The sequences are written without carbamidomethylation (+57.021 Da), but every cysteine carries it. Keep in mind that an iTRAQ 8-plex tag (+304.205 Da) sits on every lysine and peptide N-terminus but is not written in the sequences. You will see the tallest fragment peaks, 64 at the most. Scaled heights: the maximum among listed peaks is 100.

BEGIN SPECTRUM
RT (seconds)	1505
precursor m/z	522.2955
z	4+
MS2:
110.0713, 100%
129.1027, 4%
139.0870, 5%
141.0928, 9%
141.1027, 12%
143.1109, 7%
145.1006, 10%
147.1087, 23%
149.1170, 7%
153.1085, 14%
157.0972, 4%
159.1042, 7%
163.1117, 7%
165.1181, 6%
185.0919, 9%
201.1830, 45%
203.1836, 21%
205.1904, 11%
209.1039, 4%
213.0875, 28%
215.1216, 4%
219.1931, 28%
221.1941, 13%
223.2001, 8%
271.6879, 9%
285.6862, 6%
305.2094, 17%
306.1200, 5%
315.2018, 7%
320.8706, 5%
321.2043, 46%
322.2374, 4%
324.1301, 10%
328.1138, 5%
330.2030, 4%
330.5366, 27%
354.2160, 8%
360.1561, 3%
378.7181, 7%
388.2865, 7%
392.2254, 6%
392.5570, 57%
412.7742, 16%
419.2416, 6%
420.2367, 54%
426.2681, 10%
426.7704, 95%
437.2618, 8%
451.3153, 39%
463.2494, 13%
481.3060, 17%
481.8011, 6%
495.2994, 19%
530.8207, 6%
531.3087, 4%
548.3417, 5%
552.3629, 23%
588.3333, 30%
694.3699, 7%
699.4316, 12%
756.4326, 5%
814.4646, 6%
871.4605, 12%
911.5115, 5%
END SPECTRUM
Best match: DKHADPDFTK
Certainty: 0.99
Not ruled out: n/a
Modified residues: only the fixed ones; Elemental formula: C72[13C]21H148N23[15N]3O27; Mass error: -4.5 ppm; Explained intensity: 57%; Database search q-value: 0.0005
Assigned peaks:
  451.3153 y1 +K
  552.3629 y2 +T
  699.4316 y3 +F
  814.4646 y4 +D
  911.5115 y5 +P
  420.2367 b1 +D
  426.7704 b2 2+ +K
  495.2994 b3 2+ +H
  330.5366 b3 3+
  530.8207 b4 2+ +A
  354.2160 b4 3+
  588.3333 b5 2+ +D
  392.5570 b5 3+
  694.3699 b7 2+ +PD
  463.2494 b7 3+
  185.0919 int(DP-CO)
  209.1039 int(HA)
  213.0875 int(DP)
  324.1301 int(HAD)
  328.1138 int(DPD)
  360.1561 int(PDF)
  110.0713 imm(H)
  305.2094 cleaved tag

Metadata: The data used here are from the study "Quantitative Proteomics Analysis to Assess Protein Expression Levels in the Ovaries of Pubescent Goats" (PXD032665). Species sampled: Capra hircus. Sample details: strain: Anhui white goat; material: ovary; itraq mix: prepubertal and pubertal ovaries. The digest was prepared with trypsin. Acquisition instrument: Q Exactive HF.